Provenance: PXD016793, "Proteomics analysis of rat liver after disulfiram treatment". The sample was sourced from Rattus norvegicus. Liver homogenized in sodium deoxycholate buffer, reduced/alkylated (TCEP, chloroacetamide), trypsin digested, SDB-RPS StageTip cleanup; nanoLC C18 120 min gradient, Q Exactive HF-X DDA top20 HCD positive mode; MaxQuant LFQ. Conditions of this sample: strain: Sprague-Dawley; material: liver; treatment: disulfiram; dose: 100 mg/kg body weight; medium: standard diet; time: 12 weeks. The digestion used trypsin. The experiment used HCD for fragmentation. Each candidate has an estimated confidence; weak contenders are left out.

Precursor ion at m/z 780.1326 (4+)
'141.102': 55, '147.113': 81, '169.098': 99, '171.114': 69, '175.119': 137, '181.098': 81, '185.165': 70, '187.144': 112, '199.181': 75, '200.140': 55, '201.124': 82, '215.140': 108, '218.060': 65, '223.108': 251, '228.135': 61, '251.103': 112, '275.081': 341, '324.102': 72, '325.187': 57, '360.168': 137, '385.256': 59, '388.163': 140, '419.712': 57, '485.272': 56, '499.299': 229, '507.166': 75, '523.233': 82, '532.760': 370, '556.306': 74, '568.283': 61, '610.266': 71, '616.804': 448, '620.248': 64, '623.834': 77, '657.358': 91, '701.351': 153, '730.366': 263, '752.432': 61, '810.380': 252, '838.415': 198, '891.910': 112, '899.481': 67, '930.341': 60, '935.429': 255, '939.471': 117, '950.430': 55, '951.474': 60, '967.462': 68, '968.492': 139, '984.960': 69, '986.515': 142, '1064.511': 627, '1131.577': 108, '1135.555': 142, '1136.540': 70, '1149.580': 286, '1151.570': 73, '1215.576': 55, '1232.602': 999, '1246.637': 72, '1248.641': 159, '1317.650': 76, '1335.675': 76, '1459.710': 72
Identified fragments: 175.12 is y1 +R, 385.26 is y3 +PL, 499.30 is y4 +N, 701.35 is y6 +SD, 838.42 is y7 +H, 419.71 is y7(2+), 967.46 is y8 +E, 1064.51 is y9 +P, 532.76 is y9(2+), 1135.56 is y10 +A, 568.28 is y10(2+), 1232.60 is y11 +P, 616.80 is y11(2+), 1459.71 is y14 +GGL, 730.37 is y14(2+), 810.38 is y15(2+) +C(cam), 891.91 is y16(2+) +Y, 935.43 is y17(2+) +S, 984.96 is y18(2+) +V, 200.14 is b2 +AK, 485.27 is b5 +DLG, 556.31 is b6 +A, 657.36 is b7 +T, 899.48 is b9 +IE, 986.52 is b10 +S, 1149.58 is b11 +Y, 1248.64 is b12 +V, 1335.68 is b13 +S, 950.43 is y8-NH3, 1215.58 is y11-NH3, 752.43 is b8-H2O, 968.49 is b10-H2O, 1131.58 is b11-H2O, 1317.65 is b13-H2O, 141.10 is PA-CO internal, 169.10 is PA internal, 171.11 is LG internal, 187.14 is TI-CO internal, 215.14 is TI internal, 218.06 is C(cam)G internal, 223.11 is SY-CO internal, 228.14 is GGL internal, 251.10 is SY internal, 275.08 is C(cam)GG internal, 324.10 is YC(cam) internal, 325.19 is NPL internal, 388.16 is C(cam)GGL internal
Best hit: AKDLGATIESYVSYC(cam)GGLPAPEHSDNPLR
Certainty: almost certain
Formula: C135H209N37O46S
Mass error: +4.5 ppm
Bond coverage: 20 of 28